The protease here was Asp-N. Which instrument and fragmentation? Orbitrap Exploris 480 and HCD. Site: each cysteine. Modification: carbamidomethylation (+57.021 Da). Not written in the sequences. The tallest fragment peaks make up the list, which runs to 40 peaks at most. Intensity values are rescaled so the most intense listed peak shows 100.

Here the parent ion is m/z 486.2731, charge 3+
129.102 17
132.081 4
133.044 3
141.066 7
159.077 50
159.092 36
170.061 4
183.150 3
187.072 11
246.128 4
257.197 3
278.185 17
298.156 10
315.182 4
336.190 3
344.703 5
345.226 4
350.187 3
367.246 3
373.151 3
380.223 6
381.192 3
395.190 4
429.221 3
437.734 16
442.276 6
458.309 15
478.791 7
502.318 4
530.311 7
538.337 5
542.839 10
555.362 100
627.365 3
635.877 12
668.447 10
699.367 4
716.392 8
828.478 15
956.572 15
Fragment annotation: y3+ 345.226, y4+ 458.309, y5+ 555.362, y5++ 278.185, y6+ 668.447, y7+ 828.478, y8+ 956.572, y8++ 478.791, y9++ 542.839, y10++ 635.877, b2+ 187.072, b3+ 373.151, b6++ 395.190, y5-NH3+ 538.337, y10-NH3++ 627.365, a2+ 159.077, internal-KK 257.197, internal-WK 315.182, internal-PIR 367.246, internal-KKCL 530.311, imm(C(cam)) 133.044, imm(W) 159.092
Leading candidate: DAWKKCLPIRGI
Conf.: 99%
Next best: none
PTMs: only the fixed ones; Elemental formula: C66H109N19O16S; Mass error: -3.1 ppm; Intensity explained: 75%; Bonds covered: 8 of 11; Precursor neutral mass: 1455.797 Da; Order not fixed by the main ion series: D1-A2, R10-I12